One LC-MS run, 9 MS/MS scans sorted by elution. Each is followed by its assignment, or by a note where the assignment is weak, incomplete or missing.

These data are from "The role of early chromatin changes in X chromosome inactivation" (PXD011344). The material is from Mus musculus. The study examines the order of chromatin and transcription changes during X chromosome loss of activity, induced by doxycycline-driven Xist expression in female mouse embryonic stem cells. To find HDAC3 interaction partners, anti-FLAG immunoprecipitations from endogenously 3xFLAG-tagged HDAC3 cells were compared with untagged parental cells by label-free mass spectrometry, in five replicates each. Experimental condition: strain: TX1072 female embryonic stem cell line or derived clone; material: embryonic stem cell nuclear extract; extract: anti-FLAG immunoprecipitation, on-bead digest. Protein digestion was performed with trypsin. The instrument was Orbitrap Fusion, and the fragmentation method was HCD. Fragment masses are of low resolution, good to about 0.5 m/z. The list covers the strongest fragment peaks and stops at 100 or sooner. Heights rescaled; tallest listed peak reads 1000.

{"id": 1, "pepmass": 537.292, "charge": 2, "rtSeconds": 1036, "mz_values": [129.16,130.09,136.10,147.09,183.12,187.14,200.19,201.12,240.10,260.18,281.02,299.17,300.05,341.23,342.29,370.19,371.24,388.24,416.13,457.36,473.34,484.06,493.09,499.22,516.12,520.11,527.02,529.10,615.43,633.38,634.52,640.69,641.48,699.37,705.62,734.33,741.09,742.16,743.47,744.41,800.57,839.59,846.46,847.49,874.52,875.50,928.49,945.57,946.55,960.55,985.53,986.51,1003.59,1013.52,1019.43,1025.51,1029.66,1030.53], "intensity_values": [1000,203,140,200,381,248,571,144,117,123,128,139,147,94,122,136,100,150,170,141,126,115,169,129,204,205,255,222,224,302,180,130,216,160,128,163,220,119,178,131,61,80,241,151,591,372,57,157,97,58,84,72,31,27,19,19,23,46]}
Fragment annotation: y1 +K 147.09, y2 +L 260.18, y3 +Q 388.24, y5 +NI 615.43, y6 +Q 743.47, y7 +M 874.52, b2 +AQ 200.19, y1-H2O 129.16, y3-H2O 370.19, y8-NH3 985.53, b2-NH3 183.12, y7 M+1 875.50
Proposed peptide: AQMQNIQLK
Confidence: 95%

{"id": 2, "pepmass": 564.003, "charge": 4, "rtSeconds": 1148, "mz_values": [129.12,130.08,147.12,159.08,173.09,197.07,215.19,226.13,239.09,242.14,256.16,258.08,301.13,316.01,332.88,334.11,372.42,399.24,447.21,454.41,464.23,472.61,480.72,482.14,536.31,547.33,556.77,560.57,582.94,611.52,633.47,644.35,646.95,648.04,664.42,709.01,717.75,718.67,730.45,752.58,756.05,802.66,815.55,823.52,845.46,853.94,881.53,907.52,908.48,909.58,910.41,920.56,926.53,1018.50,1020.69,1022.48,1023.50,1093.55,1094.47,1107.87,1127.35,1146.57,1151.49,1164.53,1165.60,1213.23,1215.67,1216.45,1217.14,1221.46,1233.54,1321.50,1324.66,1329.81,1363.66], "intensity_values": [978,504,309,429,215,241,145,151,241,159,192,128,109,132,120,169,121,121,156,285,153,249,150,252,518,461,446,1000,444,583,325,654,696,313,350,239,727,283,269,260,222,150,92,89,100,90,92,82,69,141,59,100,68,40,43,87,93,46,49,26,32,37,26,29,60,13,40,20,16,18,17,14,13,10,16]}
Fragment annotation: no assignments
Proposed peptide: unassigned

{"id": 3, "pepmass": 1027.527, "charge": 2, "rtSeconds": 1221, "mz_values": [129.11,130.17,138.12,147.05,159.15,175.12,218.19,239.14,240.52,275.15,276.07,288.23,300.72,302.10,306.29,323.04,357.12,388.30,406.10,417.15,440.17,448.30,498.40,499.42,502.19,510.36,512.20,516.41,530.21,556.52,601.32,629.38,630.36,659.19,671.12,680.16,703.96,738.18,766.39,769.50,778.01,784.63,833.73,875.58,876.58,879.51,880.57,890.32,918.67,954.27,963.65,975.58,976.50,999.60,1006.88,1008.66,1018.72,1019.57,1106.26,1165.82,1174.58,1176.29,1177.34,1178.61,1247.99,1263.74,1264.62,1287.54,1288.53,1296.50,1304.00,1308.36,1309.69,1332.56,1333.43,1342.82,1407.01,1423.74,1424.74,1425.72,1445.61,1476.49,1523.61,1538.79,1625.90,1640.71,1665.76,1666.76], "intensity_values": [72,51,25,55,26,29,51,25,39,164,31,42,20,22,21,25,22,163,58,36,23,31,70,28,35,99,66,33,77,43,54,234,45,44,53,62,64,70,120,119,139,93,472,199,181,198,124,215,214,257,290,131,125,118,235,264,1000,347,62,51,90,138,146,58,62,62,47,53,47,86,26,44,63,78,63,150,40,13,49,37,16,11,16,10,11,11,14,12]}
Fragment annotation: no assignments
Proposed peptide: unassigned

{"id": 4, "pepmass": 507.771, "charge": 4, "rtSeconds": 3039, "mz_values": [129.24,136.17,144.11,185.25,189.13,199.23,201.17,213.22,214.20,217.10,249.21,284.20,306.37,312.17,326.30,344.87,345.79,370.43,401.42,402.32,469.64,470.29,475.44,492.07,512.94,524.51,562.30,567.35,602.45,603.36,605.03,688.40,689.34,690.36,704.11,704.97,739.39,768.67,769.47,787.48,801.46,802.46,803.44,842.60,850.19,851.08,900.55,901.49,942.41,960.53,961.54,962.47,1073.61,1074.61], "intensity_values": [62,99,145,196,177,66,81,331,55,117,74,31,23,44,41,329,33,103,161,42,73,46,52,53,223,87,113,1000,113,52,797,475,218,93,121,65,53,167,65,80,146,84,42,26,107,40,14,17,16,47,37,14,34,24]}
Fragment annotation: y3 +GLR 344.87, y14^2 768.67, y14^3 512.94, b9-H2O 1073.61, b9-H2O M+1 1074.61
Proposed peptide: M[Oxidation]VVFFPPKELSSGTFGLR
Confidence: 40%
Not ruled out: another sequence or form [60%]

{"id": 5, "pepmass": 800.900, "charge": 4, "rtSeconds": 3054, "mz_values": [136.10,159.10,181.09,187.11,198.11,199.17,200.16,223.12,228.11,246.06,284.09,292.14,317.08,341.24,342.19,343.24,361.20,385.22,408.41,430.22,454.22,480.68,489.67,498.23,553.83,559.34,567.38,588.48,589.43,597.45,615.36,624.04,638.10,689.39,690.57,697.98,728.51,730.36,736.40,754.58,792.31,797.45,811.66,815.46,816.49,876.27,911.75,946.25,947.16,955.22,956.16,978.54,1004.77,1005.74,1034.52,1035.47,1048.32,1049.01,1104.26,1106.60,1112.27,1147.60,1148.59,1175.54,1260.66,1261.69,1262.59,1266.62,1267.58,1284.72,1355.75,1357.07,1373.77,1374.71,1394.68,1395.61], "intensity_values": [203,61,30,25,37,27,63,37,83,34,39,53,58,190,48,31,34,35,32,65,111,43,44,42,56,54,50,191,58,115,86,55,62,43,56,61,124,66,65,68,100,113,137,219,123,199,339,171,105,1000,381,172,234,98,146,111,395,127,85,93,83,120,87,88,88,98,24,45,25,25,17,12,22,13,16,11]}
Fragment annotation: y2 +HK 284.09, y3 +T 385.22, y5 +SS 559.34, y11 1266.62, y12 +Q 1394.68, y12^2 697.98, y13^2 +L 754.58, y14^2 +N 811.66, y15^2 +E 876.27, y16^2 +A 911.75, y17^2 +S 955.22, y18^2 +V 1004.77, y19^2 +S 1048.32, y20^2 +Q 1112.27, b3^2 +SER 187.11, b5 +LE 615.36, b6 +L 728.51, b7 +S 815.46, b7^2 408.41, b8 +Y 978.54, b9 +Q 1106.60, b9^2 553.83, b12^2 +SVS 690.57, y4-H2O 454.22, y17-H2O^2 946.25, y23-H2O^2 1284.72, b7-H2O 797.45, b10-H2O 1175.54, b10^2 or b5-H2O 597.45, Imm-Y 136.10, b7 M+1 816.49, y11 M+1 1267.58, y12 M+1 1395.61
Proposed peptide: SERLELSYQSVSAENLQLQHSLESSTHK
Confidence: 99%

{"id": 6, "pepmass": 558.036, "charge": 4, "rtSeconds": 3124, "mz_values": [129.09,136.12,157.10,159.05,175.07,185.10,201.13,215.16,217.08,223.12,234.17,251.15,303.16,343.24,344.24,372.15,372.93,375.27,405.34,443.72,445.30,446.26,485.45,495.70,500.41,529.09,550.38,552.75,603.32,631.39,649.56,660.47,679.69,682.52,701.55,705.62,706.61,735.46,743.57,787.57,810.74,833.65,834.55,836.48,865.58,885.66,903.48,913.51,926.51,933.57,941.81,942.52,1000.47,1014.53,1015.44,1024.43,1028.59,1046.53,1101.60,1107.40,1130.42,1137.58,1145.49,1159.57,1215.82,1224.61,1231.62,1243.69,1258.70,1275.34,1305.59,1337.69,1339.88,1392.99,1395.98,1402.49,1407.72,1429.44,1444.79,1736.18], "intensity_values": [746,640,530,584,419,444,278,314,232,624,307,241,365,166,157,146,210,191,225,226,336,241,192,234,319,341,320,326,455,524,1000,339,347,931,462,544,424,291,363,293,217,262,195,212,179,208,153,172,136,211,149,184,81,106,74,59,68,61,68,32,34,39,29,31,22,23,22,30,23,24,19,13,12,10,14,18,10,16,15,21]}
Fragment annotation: y1 +R 175.07, y3 +AP 343.24, y7 743.57, y16^2 865.58, b5 500.41, b11 1159.57, b13^2 +AQ 679.69, y1-H2O 157.10, a2 217.08
Proposed peptide: MLVVGSELQSDAQQLSAEAPR
Confidence: 60%
Not ruled out: another sequence or form [40%]

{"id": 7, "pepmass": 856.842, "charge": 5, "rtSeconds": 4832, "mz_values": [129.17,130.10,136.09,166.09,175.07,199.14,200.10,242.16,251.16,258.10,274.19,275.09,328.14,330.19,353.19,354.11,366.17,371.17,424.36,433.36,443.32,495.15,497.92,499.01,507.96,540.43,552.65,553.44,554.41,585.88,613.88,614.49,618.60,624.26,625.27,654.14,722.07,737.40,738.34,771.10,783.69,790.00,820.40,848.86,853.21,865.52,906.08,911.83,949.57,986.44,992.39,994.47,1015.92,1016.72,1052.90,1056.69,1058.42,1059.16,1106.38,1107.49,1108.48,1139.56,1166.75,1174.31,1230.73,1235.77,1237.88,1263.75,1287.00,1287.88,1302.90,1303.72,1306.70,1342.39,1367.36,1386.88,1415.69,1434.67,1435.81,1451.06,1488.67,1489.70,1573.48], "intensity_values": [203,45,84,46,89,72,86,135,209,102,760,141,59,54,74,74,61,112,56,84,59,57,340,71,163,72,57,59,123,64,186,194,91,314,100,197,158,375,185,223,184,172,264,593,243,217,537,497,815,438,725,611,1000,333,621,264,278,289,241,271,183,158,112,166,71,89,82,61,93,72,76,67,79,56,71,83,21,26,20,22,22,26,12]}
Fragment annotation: no assignments
Proposed peptide: not identified

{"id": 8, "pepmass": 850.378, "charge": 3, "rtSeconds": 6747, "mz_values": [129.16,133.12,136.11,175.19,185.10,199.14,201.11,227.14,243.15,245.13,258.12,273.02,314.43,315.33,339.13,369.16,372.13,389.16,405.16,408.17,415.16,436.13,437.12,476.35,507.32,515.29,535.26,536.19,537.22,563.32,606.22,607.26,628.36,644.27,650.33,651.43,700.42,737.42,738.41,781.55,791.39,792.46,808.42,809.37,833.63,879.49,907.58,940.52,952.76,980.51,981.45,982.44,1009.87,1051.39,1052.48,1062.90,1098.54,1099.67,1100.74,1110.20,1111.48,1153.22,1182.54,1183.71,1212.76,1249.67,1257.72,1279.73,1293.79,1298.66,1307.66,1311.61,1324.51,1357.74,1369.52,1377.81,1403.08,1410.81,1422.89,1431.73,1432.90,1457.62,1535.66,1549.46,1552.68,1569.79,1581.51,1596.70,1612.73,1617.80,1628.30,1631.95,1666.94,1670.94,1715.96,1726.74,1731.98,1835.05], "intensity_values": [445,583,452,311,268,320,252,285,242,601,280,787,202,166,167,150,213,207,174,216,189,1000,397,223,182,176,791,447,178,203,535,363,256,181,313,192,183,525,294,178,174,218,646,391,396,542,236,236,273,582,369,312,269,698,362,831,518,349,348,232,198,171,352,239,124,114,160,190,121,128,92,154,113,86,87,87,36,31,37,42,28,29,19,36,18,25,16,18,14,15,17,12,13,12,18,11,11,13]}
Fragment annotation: no assignments
Proposed peptide: unassigned

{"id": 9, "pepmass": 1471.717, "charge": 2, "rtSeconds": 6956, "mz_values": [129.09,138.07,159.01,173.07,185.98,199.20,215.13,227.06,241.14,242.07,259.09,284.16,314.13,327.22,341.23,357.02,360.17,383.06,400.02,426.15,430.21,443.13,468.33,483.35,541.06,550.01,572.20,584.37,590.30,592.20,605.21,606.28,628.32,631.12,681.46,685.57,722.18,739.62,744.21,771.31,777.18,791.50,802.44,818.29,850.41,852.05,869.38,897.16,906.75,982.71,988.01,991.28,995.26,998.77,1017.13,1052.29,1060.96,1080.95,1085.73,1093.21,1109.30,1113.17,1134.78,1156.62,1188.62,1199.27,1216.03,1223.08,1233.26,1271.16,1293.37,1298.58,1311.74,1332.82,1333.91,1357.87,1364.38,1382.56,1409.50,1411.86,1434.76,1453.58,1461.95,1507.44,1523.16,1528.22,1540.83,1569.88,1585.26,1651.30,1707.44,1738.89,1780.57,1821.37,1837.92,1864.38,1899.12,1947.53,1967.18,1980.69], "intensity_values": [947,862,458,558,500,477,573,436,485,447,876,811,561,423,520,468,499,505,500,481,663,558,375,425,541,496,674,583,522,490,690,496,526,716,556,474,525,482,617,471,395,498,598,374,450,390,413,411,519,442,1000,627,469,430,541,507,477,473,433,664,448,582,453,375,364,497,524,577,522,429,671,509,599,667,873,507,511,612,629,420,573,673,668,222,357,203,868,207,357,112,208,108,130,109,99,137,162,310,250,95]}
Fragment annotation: no assignments
Proposed peptide: unknown